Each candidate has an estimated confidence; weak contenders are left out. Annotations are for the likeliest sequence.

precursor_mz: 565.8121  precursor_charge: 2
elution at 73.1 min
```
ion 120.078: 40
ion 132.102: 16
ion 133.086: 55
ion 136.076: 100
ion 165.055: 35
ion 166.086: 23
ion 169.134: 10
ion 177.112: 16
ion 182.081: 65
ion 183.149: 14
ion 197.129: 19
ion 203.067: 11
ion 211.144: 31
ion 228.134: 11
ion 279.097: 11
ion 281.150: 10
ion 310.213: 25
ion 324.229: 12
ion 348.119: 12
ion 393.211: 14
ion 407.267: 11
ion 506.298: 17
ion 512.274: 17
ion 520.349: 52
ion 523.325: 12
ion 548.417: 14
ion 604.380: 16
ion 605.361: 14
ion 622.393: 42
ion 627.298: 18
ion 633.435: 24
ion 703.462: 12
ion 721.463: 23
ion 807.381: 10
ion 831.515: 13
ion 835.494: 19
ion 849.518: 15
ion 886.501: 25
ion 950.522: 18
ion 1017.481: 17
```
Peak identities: 182.081 y1, 211.144 b2, 324.229 b3, 520.349 b5, 633.435 b6, 835.494 b8, 279.097 y2-NH3, 183.149 a2, 310.213 int. IPV, 407.267 int. PIPV, 512.274 int. PVLSD, 136.076 imm(Y)
Likeliest peptide: LPIPVLSDNY
Confidence: secure
PTMs: none | Error: +6.8 ppm | Share of listed intensity explained: 41% | Bonds covered: 6 of 9 | Protein match: Probable thioesterase PNKD (PNKD, Q8N490) | Organism: Homo sapiens | Precursor neutral mass: 1129.610 Da
Probably mixed in: QPLALVVQVY, 2+, precursor 565.34. Ions: 281.150 y2, 523.325 b5, 622.393 b6, 721.463 b7, 849.518 b8

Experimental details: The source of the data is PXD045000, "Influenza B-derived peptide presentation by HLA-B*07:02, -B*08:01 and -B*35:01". The sample was sourced from Homo sapiens. Sample details: strain: C1R.B*35:01; material: B-lymphoblastoid cells; genotype: transfected with HLA-B*35:01; treatment: uninfected; extract: HLA class I peptides immunopurified with W6/32 antibody; fraction: pool 9. Enzyme field: none; sample not digested. Mass spectrometer used: Q Exactive.